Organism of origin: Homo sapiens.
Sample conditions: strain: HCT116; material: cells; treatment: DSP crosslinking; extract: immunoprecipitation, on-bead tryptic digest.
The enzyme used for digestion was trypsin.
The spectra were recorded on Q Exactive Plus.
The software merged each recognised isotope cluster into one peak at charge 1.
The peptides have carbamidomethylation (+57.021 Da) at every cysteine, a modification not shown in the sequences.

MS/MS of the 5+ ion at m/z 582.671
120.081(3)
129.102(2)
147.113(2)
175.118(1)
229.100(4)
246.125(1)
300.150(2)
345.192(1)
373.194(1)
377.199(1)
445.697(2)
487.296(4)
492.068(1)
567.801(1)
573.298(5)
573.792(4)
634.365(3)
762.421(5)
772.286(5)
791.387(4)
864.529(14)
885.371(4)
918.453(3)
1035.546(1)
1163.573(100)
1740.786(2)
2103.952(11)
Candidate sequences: {"NSFEGSAIPEHPEFSTFNPESVHGHR": "60%"}
Precursor neutral mass: 2908.319 Da
Peak annotations:
120.081(3) [F immonium]
129.102(2) [?]
147.113(2) [?]
175.118(1) [y1]
229.100(4) [?]
246.125(1) [?]
300.150(2) [?]
345.192(1) [?]
373.194(1) [?]
377.199(1) [?]
445.697(2) [?]
487.296(4) [?]
492.068(1) [?]
567.801(1) [?]
573.298(5) [?]
573.792(4) [?]
634.365(3) [?]
762.421(5) [?]
772.286(5) [?]
791.387(4) [?]
864.529(14) [?]
885.371(4) [?]
918.453(3) [y8]
1035.546(1) [?]
1163.573(100) [?]
1740.786(2) [y15]
2103.952(11) [y18]